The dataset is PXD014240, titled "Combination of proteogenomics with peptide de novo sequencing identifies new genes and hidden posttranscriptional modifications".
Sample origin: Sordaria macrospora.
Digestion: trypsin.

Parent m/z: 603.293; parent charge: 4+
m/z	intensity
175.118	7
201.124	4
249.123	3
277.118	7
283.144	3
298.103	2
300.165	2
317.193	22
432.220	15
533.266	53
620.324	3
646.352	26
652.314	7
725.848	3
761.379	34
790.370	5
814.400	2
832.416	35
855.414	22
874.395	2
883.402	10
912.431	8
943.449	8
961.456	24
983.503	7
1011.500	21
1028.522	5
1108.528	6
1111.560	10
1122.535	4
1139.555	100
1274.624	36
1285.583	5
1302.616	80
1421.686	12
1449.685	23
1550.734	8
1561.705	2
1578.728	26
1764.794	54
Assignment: NRRPESDGVQYFEADITDAAR
Conf.: secure
Could also be: none
Monoisotopic mass: 2409.1309 Da | Intensity explained: 94% | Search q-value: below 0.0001 | Neutral mass: 2409.143 Da
Peak assignments: 175.118 [y1], 249.123 [int. FE-28], 277.118 [int. FE], 300.165 [y3-17], 317.193 [y3], 432.220 [y4], 533.266 [y5], 646.352 [y6], 761.379 [y7], 814.400 [y8-18], 832.416 [y8], 855.414 [b7], 874.395 [b15-17^2], 912.431 [b8], 943.449 [y9-18], 961.456 [y9], 983.503 [a9], 1011.500 [b9], 1108.528 [y10], 1111.560 [a10], 1122.535 [b10-17], 1139.555 [b10], 1274.624 [a11], 1285.583 [b11-17], 1302.616 [b11], 1421.686 [a12], 1449.685 [b12], 1550.734 [a13], 1561.705 [b13-17], 1578.728 [b13], 1764.794 [b15]